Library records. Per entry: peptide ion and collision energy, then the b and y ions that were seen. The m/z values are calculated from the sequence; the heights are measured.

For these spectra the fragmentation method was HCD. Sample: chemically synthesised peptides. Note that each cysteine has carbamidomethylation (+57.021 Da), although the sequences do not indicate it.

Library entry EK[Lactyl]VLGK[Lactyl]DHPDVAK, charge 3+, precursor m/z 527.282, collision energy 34
m/z 519.764 (I 100) y9++
m/z 576.306 (I 95) y10++
m/z 147.113 (I 74) y1
m/z 529.298 (I 64) y5
m/z 1038.521 (I 62) y9
m/z 218.150 (I 51) y2
m/z 625.841 (I 42) y11++
m/z 781.384 (I 36) y7
m/z 330.166 (I 31) b2
m/z 317.218 (I 25) y3
m/z 666.357 (I 25) y6
m/z 491.254 (I 16) y8++
m/z 1151.605 (I 10) y10
m/z 981.500 (I 8) y8
m/z 429.234 (I 8) b3
m/z 400.232 (I 3) b6++
m/z 432.245 (I 3) y4
m/z 333.682 (I 3) y6++

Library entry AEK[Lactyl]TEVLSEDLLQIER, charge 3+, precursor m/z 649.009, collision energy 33
m/z 658.388 (I 100) y5
m/z 545.304 (I 87) y4
m/z 886.499 (I 57) y7
m/z 1102.574 (I 54) y9
m/z 417.246 (I 50) y3
m/z 730.362 (I 40) b6
m/z 175.119 (I 38) y1
m/z 771.472 (I 38) y6
m/z 401.203 (I 28) b3
m/z 1015.542 (I 23) y8
m/z 631.293 (I 23) b5
m/z 843.446 (I 23) b7
m/z 304.162 (I 19) y2
m/z 502.251 (I 11) b4
m/z 1174.547 (I 9) b10
m/z 1215.658 (I 5) y10
m/z 201.087 (I 4) b2
m/z 930.478 (I 3) b8
m/z 273.156 (I 3) y4++
m/z 365.685 (I 2) b6++

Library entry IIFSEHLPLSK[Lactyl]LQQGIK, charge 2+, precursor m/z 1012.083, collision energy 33
m/z 1183.704 (I 100) y10
m/z 727.377 (I 32) b6
m/z 840.461 (I 22) b7
m/z 1296.789 (I 17) y11
m/z 686.420 (I 15) y6
m/z 227.175 (I 15) b2
m/z 1433.848 (I 14) y12
m/z 147.113 (I 11) y1
m/z 573.336 (I 10) y5
m/z 317.218 (I 9) y3
m/z 374.244 (I 8) b3
m/z 886.536 (I 7) y7
m/z 1450.830 (I 7) b12
m/z 1337.746 (I 6) b11
m/z 445.277 (I 6) y4

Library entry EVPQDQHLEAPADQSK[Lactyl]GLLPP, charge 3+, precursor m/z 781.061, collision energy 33
m/z 213.123 (I 100) y2
m/z 116.071 (I 8) y1
m/z 1147.538 (I 6) b10
m/z 1076.501 (I 4) b9
m/z 951.945 (I 2) b17++
m/z 229.118 (I 2) b2
m/z 326.207 (I 2) y3
m/z 947.458 (I 2) b8
m/z 1430.655 (I 2) b13
m/z 1315.628 (I 1) b12

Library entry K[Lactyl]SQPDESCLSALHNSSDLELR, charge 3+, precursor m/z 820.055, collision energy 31
m/z 1129.521 (I 100) y20++
m/z 175.119 (I 11) y1
m/z 288.155 (I 10) b2
m/z 933.464 (I 10) y8
m/z 288.203 (I 7) y2
m/z 1183.607 (I 6) y10
m/z 416.214 (I 6) b3
m/z 671.341 (I 6) y12++
m/z 1341.676 (I 5) y12
m/z 1070.522 (I 5) y9
m/z 1021.976 (I 4) y18++
m/z 592.307 (I 4) y10++
m/z 530.330 (I 4) y4
m/z 209.126 (I 3) y3++
m/z 757.336 (I 3) b6
m/z 819.421 (I 3) y7
m/z 1813.802 (I 2) b16
m/z 1254.644 (I 2) y11
m/z 732.389 (I 2) y6
m/z 257.137 (I 1) b4++
m/z 467.235 (I 1) y8++
m/z 1454.760 (I 1) y13
m/z 1004.399 (I 1) b8